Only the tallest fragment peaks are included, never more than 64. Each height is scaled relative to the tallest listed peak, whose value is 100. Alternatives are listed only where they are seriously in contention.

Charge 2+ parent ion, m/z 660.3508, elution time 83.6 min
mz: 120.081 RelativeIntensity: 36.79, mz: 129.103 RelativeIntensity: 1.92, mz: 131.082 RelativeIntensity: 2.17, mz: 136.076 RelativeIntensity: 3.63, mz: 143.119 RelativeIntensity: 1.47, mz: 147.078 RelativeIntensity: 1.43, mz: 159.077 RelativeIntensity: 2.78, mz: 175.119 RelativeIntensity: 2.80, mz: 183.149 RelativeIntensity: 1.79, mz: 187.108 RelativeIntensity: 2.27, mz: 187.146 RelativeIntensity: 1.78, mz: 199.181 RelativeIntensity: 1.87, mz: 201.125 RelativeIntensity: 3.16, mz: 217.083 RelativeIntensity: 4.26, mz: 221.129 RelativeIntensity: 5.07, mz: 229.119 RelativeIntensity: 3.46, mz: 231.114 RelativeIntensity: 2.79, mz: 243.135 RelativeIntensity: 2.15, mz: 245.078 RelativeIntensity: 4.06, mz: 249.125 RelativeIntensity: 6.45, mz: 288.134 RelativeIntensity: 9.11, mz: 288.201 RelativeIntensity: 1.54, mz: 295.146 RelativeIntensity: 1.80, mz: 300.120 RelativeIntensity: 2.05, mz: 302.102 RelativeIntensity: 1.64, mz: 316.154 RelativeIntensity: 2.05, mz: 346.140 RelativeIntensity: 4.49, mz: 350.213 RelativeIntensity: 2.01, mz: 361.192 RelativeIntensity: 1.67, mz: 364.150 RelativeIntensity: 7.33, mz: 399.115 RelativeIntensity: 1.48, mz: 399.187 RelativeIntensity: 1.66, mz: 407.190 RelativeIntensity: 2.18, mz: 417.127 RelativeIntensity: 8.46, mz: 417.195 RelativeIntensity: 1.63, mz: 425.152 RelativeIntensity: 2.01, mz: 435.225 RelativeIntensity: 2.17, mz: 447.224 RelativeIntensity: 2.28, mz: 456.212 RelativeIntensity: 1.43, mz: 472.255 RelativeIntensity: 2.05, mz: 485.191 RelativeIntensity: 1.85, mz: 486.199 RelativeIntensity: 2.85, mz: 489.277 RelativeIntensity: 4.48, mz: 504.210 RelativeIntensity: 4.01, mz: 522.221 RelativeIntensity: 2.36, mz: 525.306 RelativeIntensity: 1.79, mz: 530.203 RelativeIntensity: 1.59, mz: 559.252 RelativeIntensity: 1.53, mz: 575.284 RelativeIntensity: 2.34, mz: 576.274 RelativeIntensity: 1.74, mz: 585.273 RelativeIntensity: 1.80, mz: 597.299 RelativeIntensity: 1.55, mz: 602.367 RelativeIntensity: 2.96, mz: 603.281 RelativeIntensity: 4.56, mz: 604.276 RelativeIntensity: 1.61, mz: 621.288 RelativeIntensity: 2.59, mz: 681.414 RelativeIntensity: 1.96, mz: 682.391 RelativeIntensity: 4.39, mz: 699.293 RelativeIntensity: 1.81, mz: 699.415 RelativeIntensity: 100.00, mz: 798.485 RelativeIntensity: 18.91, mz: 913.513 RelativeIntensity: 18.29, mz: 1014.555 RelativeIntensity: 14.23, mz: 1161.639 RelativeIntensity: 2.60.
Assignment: GTFTDVPISNIR (near certain)
Calculated mass: 1318.6881 Da
Intensity explained: 79%
Backbone bonds with an ion: 9 of 11
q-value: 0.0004
From protein: Acetyltransferase component of pyruvate dehydrogenase complex (dlat, Q804C3)
Location: 422-433
Termini: one end was not made by the enzyme
Order not fixed by the main ion series: G1-T2, S9-N10
Identified fragments: y(6) 699.415; imm(F) 120.081; y(7) 798.485; y(8) 913.513; y(9) 1014.555; b(3)-H2O 288.134; int FTD 364.150; int TF 249.125; int TF-CO 221.129; b(6)-H2O 603.281; int FTD-H2O 346.140; y(4) 489.277; y(6)-NH3 682.391; int TD 217.083; b(5)-H2O 504.210; int IS 201.125; y(5) 602.367; y(1) 175.119; int TF-H2O 231.114; b(2) 159.077; y(10) 1161.639; b(6) 621.288; b(5) 522.221; b(4) 407.190; a(2) 131.082; y(4)-NH3 472.255; y(6)(2+) 350.213; y(6)-H2O 681.414; int PISNI 525.306; y(2) 288.201

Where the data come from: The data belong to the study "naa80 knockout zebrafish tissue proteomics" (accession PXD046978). The sample originates from Danio rerio. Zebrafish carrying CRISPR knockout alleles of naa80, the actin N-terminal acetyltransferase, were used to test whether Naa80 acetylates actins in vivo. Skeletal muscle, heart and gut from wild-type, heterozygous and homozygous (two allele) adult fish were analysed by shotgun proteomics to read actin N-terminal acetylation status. Experimental condition: material: gut; genotype: wild type. Protease: trypsin. Note that the data were acquired on Orbitrap Exploris 480 with HCD fragmentation.